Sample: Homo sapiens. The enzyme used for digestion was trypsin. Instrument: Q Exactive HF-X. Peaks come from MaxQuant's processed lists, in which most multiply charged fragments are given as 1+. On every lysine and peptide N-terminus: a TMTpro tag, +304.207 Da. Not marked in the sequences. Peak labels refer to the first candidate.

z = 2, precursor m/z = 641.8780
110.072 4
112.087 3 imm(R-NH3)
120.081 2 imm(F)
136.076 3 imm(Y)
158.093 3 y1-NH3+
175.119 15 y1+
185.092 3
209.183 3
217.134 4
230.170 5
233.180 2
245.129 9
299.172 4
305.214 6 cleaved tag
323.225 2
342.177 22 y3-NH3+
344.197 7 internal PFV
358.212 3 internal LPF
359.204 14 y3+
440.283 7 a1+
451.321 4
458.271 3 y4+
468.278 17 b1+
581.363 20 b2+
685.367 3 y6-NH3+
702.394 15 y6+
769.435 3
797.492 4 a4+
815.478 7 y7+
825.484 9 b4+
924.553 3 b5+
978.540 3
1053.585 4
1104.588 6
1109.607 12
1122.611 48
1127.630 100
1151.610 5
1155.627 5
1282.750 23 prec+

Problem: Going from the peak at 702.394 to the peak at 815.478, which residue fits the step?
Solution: gap=113.084; residue=leucine or isoleucine (L/I); residue mass=113.084

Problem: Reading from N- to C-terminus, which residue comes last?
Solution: Arginine, written R.

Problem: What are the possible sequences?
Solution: YLPFVPSR
Certainty: 0.99
Lower-ranked matches: none close